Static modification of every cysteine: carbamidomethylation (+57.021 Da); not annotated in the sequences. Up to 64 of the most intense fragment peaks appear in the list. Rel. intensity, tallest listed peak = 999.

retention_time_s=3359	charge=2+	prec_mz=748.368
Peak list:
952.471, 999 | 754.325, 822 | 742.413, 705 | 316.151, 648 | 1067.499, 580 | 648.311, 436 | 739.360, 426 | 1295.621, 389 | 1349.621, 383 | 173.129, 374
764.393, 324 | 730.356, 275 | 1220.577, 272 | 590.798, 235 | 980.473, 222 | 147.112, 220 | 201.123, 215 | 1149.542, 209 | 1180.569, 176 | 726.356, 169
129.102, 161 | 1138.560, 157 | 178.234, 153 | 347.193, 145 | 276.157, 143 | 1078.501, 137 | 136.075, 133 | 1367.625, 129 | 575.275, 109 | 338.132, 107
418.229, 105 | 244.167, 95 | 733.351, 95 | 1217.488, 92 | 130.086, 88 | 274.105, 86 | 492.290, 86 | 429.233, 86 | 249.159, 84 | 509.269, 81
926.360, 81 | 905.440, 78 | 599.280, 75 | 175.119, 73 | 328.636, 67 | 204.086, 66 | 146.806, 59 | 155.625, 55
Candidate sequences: {"SLDLSTDPNLAAEK, carrying a sodium ion in place of a proton (+21.982 Da) at an undetermined site": "90%"}
Ion assignments: {"y1": 147.112, "y2": 276.157, "y3": 347.193, "y4": 418.229, "y7": 742.413, "y9": 980.473, "y10": 1067.499, "y11": 1180.569, "y11++": 590.798, "y12": 1295.621, "y12++": 648.311, "b2": 201.123, "b3": 316.151, "b4": 429.233, "b7": 754.325, "b10": 1078.501, "b11": 1149.542, "b12": 1220.577, "b13": 1349.621, "y1-H2O": 129.102, "y1-NH3": 130.086, "a2": 173.129, "precursor-H2O++": 739.360}

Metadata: Digested with trypsin. For these measurements the instrument was Orbitrap Fusion Lumos and fragmentation was done by HCD.